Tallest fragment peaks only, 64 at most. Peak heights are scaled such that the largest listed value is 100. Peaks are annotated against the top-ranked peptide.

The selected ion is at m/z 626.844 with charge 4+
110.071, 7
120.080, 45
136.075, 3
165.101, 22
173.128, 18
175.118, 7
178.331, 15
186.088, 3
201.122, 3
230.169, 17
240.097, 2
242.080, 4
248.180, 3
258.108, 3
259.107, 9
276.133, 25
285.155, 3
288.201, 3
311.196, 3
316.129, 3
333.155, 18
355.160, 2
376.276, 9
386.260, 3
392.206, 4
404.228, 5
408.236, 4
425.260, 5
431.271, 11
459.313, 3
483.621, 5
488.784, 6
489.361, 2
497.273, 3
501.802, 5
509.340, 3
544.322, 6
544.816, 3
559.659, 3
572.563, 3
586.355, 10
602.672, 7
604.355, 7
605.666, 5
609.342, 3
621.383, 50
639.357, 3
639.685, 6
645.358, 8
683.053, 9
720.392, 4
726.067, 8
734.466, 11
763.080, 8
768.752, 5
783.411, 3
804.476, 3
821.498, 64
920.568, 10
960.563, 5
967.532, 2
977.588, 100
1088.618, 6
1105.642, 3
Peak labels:
173.128,a(2)
201.122,b(2)
230.169,intact tag
376.276,y(1)
431.271,y(5)^2
483.621,y(8)^3
488.784,y(6)^2
559.659,y(10)^3
602.672,y(11)^3
645.358,y(12)^3
683.053,y(13)^3
726.067,y(14)^3
768.752,y(15)^3
967.532,y(12)^2
Putative peptide: SIQEIQELDK[TMT6plex]DDESLRK[TMT6plex] [75%]
Neutral mass: 2503.347 Da

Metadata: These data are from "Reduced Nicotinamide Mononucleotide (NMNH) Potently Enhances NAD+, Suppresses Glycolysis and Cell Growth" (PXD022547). The sample originates from Homo sapiens. Recorded for this sample: material: cultured cells. The digest was prepared with trypsin. Which instrument and fragmentation? Orbitrap Fusion Lumos and HCD.